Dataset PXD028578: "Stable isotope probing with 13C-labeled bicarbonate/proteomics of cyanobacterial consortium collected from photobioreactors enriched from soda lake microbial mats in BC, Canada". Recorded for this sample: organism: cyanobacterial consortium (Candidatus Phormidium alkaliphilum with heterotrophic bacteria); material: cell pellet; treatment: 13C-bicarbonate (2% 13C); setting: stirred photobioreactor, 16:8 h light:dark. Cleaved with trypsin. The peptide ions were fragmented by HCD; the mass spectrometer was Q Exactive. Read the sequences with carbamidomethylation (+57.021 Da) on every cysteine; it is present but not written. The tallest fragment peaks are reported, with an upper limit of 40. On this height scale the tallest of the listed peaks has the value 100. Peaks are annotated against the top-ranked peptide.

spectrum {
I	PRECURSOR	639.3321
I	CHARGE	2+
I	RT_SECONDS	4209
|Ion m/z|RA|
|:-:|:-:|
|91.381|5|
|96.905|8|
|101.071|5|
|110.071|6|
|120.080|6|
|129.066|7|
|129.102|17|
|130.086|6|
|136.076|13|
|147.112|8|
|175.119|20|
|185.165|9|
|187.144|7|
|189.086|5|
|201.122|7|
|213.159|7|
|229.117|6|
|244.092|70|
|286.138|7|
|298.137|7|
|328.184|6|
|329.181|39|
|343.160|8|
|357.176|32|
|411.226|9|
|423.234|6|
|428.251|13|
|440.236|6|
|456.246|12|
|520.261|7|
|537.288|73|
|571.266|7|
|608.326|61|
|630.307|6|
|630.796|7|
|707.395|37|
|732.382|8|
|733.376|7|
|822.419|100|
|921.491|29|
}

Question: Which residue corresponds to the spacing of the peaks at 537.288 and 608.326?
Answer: Gap 71.038: alanine (A), residue mass 71.037.

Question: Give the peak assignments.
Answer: a2+ = 101.07, imm H = 110.07, b2+ = 129.07, y1+ = 175.12, int LV-CO = 185.17, int DL-CO = 201.12, int LV = 213.16, int DL = 229.12, b3+ = 244.09, int GDL = 286.14, int DLV = 328.18, a4+ = 329.18, b4+ = 357.18, a5+ = 428.25, y4+ = 440.24, b5+ = 456.25, y5-NH3+ = 520.26, y5+ = 537.29, b6+ = 571.27, y6+ = 608.33, y7+ = 707.40, y8+ = 822.42, y9+ = 921.49

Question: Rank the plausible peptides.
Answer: AGDLVDVAPGHAR, 99%